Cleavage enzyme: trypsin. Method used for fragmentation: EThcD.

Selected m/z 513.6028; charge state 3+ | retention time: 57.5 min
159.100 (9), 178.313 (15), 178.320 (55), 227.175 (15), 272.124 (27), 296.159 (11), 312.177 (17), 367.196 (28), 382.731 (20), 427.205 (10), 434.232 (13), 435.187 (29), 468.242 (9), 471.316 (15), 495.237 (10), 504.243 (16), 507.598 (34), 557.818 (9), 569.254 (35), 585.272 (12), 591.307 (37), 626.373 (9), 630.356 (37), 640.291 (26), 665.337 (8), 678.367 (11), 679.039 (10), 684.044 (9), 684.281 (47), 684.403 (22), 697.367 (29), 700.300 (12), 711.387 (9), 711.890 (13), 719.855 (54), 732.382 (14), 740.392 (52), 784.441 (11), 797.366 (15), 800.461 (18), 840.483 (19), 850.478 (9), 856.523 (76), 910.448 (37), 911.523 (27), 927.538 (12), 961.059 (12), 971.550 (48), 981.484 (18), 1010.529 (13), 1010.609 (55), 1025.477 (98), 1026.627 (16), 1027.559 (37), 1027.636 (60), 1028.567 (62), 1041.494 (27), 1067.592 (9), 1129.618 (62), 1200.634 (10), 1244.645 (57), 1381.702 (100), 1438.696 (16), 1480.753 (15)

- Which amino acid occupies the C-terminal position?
  That is arginine (R).

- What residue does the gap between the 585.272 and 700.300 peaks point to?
  Subtraction gives 115.028, which matches the residue mass of aspartate (D) (115.027).

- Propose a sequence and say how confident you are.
  EVIRDILDGTDHR [99%]

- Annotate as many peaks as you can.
  - 159.100: z1
- 227.175: int. IL
- 296.159: z2
- 312.177: y2
- 427.205: y3
- 507.598: precursor-H2O 3+
- 569.254: z5
- 585.272: y5
- 630.356: c5
- 684.281: z6
- 697.367: z12 2+
- 700.300: y6
- 797.366: z7
- 856.523: c7
- 910.448: z8
- 971.550: c8
- 1025.477: z9
- 1027.559: c9-H
- 1028.567: c9
- 1041.494: y9
- 1129.618: c10
- 1244.645: c11
- 1381.702: c12

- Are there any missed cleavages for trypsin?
  The count is 1, after R4.